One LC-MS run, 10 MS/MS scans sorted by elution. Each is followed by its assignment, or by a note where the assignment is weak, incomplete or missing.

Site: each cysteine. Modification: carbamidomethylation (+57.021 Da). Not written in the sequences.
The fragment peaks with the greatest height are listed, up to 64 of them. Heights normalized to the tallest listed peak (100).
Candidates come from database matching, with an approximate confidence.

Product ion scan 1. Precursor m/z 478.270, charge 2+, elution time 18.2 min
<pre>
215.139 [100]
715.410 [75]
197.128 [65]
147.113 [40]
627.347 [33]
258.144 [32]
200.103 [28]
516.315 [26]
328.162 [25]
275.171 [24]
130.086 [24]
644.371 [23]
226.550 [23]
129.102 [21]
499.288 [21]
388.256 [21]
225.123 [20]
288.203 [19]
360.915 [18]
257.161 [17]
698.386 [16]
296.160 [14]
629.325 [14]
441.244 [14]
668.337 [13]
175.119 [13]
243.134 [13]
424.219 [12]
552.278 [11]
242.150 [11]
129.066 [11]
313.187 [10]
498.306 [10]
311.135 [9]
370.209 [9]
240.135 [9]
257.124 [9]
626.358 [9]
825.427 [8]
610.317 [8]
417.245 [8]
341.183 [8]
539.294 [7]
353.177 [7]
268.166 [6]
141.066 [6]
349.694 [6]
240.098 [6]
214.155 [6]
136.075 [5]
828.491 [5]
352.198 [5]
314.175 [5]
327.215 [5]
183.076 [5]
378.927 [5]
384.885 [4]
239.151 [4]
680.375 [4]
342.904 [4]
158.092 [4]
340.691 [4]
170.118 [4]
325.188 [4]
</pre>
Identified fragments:
158.092 → y1-17
175.119 → y1
288.203 → y2
327.215 → b3
417.245 → y3
539.294 → b5
629.325 → y5
668.337 → b6
825.427 → y7-17
Peptide call: LGRPDELR, probability 0.45; alternatively IGRPDELR, probability 0.45
Measured neutral mass: 954.525 Da

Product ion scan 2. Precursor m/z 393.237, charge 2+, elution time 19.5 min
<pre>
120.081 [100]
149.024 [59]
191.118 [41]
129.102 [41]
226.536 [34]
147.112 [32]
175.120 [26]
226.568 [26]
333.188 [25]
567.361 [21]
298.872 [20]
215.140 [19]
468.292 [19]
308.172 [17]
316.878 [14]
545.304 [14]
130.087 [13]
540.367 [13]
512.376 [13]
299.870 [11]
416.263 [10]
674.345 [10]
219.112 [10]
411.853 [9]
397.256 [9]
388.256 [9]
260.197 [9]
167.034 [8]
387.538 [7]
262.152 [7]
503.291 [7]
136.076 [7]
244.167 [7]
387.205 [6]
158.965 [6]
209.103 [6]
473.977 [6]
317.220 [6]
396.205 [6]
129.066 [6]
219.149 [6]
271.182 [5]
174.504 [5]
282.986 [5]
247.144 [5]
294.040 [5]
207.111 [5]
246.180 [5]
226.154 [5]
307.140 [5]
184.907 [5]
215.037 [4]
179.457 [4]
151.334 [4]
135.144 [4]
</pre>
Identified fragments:
120.081 → imm F
129.102 → y1-18
130.087 → y1-17
147.112 → y1
191.118 → a2
219.112 → b2
260.197 → y2
308.172 → VAH internal
397.256 → y3
468.292 → y4
567.361 → y5
Peptide call: AFVAHLK, probability 0.98
Molecular formula: C38H60N10O8
Share of listed intensity explained: 40%
Measured neutral mass: 784.459 Da
Residues whose order the peaks leave open: A1-F2

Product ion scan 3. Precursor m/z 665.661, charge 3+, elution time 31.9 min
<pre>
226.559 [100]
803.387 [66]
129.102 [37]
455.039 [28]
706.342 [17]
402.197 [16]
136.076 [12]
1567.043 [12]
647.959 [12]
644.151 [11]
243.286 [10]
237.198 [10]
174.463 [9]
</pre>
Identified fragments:
136.076 → imm Y
402.197 → y7^2+
706.342 → y6
803.387 → y7
Peptide call: YKENDKLSDVPSIDESR, probability 0.60; alternatively other, probability 0.40
Measured neutral mass: 1993.961 Da

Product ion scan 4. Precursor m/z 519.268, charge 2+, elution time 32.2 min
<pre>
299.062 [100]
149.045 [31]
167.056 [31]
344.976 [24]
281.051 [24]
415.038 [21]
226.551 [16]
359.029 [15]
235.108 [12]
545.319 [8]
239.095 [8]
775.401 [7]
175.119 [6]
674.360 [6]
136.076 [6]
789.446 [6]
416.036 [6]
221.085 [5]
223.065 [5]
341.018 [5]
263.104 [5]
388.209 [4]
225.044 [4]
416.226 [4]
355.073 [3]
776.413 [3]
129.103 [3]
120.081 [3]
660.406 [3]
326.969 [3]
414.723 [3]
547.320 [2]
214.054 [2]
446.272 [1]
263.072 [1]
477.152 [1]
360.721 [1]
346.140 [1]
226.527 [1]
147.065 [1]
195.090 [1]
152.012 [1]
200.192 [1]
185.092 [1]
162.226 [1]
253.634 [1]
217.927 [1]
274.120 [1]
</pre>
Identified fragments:
175.119 → y1
185.092 → b2-64
446.272 → y4
547.320 → y5
660.406 → y6
789.446 → y7
Peptide call: TM(ox)ELTLTGR, probability 0.90
Molecular formula: C42H76N12O16S
Share of listed intensity explained: 5%
Measured neutral mass: 1036.521 Da
Residues whose order the peaks leave open: T1-M2, L6-G8

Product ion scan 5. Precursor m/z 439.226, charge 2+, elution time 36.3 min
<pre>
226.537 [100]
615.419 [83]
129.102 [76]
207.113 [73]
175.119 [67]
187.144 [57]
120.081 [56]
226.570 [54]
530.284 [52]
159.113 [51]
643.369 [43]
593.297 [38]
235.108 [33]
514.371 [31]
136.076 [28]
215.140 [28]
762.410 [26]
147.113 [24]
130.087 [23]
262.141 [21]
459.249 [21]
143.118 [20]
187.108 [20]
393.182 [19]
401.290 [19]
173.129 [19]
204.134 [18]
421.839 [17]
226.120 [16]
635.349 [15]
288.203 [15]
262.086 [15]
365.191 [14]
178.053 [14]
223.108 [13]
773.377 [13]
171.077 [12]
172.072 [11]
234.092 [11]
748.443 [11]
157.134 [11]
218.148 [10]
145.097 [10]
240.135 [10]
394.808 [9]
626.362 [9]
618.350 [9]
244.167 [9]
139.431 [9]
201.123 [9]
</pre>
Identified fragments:
129.102 → y1-18
130.087 → y1-17
147.113 → y1
172.072 → b2
262.141 → y2
393.182 → y3
593.297 → y5
Peptide call: NGLSLMDK, probability 0.90
Molecular formula: C36H64N10O13S
Share of listed intensity explained: 16%
Measured neutral mass: 876.437 Da
Residues whose order the peaks leave open: N1-G2, S4-L5

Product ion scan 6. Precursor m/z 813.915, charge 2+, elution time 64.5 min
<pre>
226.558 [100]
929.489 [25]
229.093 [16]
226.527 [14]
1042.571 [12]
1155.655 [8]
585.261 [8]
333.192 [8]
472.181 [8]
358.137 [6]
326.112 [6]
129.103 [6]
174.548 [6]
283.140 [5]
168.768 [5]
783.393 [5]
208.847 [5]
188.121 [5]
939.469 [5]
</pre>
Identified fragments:
129.103 → y1-18
229.093 → b2
283.140 → PGQ internal
326.112 → b3-17
333.192 → y2
358.137 → NNE internal
472.181 → b4
585.261 → b5
929.489 → y8
1042.571 → y9
1155.655 → y10
Peptide call: NNNELINPGQSIWK, probability 0.90
Molecular formula: C71H111N21O23
Share of listed intensity explained: 42%
Measured neutral mass: 1625.815 Da
Residues whose order the peaks leave open: N3-E4, N7-I12, W13-K14

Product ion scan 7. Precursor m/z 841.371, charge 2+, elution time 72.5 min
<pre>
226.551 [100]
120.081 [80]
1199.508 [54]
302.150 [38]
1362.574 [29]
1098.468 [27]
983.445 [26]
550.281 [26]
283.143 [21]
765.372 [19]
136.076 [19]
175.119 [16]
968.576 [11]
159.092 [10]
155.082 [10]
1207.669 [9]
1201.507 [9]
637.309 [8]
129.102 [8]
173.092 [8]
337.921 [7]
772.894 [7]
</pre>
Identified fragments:
120.081 → imm F
136.076 → imm Y
155.082 → b2-18
173.092 → b2
175.119 → y1
302.150 → b3-18
550.281 → y4
637.309 → y5
765.372 → y6
983.445 → y8
1098.468 → y9
1199.508 → y10
1362.574 → y11
Peptide call: ATFYTDSMQSPFMR, probability 0.99
Molecular formula: C74H108N18O23S2
Share of listed intensity explained: 66%
Measured neutral mass: 1680.727 Da
Residues whose order the peaks leave open: A1-T2, S7-M8, P11-M13

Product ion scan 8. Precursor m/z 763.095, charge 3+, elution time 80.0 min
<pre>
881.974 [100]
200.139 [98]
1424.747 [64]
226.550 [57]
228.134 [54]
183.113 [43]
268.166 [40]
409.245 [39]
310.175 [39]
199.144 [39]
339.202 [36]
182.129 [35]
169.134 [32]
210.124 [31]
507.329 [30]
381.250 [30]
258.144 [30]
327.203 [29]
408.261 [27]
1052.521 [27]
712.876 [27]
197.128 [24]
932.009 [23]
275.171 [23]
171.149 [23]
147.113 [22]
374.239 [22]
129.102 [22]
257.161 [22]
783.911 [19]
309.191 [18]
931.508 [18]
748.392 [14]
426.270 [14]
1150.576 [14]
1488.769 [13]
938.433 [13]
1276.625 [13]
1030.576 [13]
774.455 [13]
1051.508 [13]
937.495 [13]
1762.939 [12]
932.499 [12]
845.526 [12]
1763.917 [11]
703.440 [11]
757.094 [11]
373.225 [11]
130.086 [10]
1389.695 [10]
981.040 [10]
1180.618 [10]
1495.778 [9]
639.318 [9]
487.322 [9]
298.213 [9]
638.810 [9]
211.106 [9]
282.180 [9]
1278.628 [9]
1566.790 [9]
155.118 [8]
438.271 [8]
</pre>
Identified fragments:
129.102 → y1-18
130.086 → y1-17
147.113 → y1
169.134 → VP-28 internal
171.149 → VV-28 internal
197.128 → VP internal
199.144 → VV internal
200.139 → a2
210.124 → b2-18
211.106 → b2-17
228.134 → b2
257.161 → y2-18
258.144 → y2-17
268.166 → PVA internal
275.171 → y2
298.213 → VVV internal
309.191 → b3-18
310.175 → b3-17
327.203 → b3
339.202 → PVAA internal
373.225 → PFK internal
374.239 → y3
408.261 → b4-18
409.245 → b4-17
426.270 → b4
487.322 → y4
507.329 → b5-18
712.876 → y12^2+
748.392 → y13^2+
757.094 → precursor-18^3+
783.911 → y14^2+
845.526 → b9-18
881.974 → y16^2+
931.508 → y17^2+
932.009 → y17^2+ M+1
937.495 → y8
981.040 → y18^2+
1030.576 → y19^2+
1052.521 → y9
1180.618 → y10
1424.747 → y12
1495.778 → y13
1762.939 → y16
Peptide call: QVVVVPVAAPFKDYASEIVQK, probability 0.99
Molecular formula: C107H171N25O30
Share of listed intensity explained: 77%
Measured neutral mass: 2286.263 Da
Residues whose order the peaks leave open: Q1-V2, P6-V7, P10-F11, Y14-E17

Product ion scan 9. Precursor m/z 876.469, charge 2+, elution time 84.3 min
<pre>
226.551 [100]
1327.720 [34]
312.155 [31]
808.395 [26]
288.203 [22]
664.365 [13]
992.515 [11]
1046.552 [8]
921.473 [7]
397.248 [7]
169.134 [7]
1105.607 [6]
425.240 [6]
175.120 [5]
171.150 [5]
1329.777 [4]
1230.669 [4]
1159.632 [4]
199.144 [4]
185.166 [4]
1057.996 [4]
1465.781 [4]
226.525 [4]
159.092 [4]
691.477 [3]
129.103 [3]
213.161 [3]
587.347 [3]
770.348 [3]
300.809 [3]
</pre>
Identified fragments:
175.120 → y1
185.166 → a2
213.161 → b2
808.395 → y8
921.473 → y9
992.515 → y10
1105.607 → y11
Peptide call: LVGTFELAIPAAYGSSR, probability 0.90
Molecular formula: C80H126N20O24
Share of listed intensity explained: 18%
Measured neutral mass: 1750.923 Da
Residues whose order the peaks leave open: L1-V2, G3-E6, P10-S16

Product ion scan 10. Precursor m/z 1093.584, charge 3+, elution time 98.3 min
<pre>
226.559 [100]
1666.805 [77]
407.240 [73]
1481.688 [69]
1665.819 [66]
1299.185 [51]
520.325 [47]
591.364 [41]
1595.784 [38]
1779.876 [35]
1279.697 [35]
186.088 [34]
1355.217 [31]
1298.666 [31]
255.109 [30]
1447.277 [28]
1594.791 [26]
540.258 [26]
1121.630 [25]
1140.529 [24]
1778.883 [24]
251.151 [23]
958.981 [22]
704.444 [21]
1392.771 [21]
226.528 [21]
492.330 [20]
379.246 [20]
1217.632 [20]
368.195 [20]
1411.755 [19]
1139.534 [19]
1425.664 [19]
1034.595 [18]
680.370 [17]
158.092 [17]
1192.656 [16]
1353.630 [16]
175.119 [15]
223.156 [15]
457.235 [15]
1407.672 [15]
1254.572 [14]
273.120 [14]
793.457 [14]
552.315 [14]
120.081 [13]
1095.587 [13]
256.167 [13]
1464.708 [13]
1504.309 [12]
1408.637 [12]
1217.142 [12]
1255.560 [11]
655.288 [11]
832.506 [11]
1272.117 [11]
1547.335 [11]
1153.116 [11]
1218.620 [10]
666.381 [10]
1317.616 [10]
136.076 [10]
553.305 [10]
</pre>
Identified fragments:
120.081 → imm F
136.076 → imm Y
158.092 → a2
186.088 → b2
255.109 → b3-18
273.120 → b3
368.195 → b4-18
457.235 → b5
552.315 → b6-18
553.305 → b6-17
666.381 → b7-17
680.370 → y6
793.457 → y7
1034.595 → y10
1121.630 → y11
1192.656 → y12
1217.142 → y24^2+
1279.697 → y13
1298.666 → y25^2+
1355.217 → y26^2+
1392.771 → y14
1411.755 → y27^2+
1447.277 → y28^2+
1547.335 → y30^2+
Peptide call: NASIALLYEDAVRNEGAVISASGALINFSGKK, probability 0.90
Molecular formula: C144H236N40O47
Share of listed intensity explained: 30%
Measured neutral mass: 3277.730 Da
Residues whose order the peaks leave open: N1-A2, E9-V18, G23-L25, N27-K32

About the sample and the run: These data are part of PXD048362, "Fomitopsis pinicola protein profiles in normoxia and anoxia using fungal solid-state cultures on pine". The sample material stems from Fomitopsis pinicola. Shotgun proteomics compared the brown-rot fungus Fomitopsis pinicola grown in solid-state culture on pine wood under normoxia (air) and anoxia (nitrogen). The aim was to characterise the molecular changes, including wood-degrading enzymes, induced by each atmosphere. Proteins were subjected to digestion with trypsin. Source instrument: Orbitrap Exploris 480.